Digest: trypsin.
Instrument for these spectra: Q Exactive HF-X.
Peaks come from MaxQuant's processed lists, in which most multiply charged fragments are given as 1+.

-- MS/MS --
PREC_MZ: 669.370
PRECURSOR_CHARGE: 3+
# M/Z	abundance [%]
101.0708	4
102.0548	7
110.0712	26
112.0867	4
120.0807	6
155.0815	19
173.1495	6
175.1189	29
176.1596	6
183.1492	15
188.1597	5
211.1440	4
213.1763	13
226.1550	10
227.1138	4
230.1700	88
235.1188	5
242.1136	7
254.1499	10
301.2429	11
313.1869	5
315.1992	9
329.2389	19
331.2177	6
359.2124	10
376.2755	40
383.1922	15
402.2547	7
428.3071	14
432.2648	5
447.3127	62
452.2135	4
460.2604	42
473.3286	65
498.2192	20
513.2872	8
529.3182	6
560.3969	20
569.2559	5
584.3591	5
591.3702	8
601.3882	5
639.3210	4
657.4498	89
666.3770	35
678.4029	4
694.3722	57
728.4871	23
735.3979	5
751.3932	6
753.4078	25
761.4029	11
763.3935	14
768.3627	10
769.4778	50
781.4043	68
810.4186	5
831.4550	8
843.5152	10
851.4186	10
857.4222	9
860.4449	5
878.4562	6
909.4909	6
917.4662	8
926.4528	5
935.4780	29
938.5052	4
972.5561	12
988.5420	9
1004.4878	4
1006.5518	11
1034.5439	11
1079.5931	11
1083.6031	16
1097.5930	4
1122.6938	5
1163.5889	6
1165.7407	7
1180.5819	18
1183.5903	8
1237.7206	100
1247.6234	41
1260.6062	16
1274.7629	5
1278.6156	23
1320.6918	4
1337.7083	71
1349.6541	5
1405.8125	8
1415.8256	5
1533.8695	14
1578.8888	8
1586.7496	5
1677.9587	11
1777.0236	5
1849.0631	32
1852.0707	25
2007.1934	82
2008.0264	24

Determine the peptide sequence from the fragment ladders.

Precursor record: m/z 669.370 | charge 3+ | neutral mass 2005.088 Da.

The y ions, taken from the C-terminus, build up from water plus a proton (19.018):
y1 376.2755: +357.2577 = K(+229.16)
y2 447.3127: +71.0372 = A
y3 560.3969: +113.0842 = L/I
y4 657.4498: +97.0529 = P
y5 728.4871: +71.0373 = A
y6 843.5152: +115.0281 = D
y7 972.5561: +129.0409 = E
Last y ion to MH+: 1033.54 = a stretch that the mass alone does not identify

Beginning at a proton (1.007), read the b ions from the N-terminus:
b1 359.2124: +358.2051 = E with the terminal +229.16
b2 460.2604: +101.0480 = T
b4 694.3722: +234.1118 = a mass that would fit A + Y, or F + S, or H + P
b5 781.4043: +87.0321 = S
b6 878.4562: +97.0519 = P
b7 935.4780: +57.0218 = G
b8 1034.5439: +99.0659 = V
b9 1163.5889: +129.0450 = E
b10 1278.6156: +115.0267 = D
b11 1349.6541: +71.0385 = A

From these steps alone: (tmt)-ET<234.1118>SPGVEDAPLAK(tmt). I and L are not distinguished.

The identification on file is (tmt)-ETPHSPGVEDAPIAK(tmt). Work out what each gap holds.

234.1118: PH, 234.112 by calculation
The peptide's calculated mass is 2005.089 Da.

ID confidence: very strong
What each peak is: y1 376.28; y2 447.31; y3 560.40; y4 657.45; y5 728.49; y6 843.52; y7 972.56; b1 359.21; b2 460.26; b4 694.37; b5 781.40; b6 878.46; b7 935.48; b8 1034.54; b9 1163.59; b10 1278.62; b11 1349.65; b5-H2O 763.39; b6-H2O 860.44; b7-H2O 917.47; b10-H2O 1260.61; a1 331.22; a2 432.26; a3 529.32; a4 666.38; a5 753.41; a8 1006.55; int SPG 242.11; int PGV 254.15; int PGVE 383.19; int PGVED 498.22; int PGVEDA 569.26; immonium E 102.05; immonium H 110.07; cleaved tag 230.17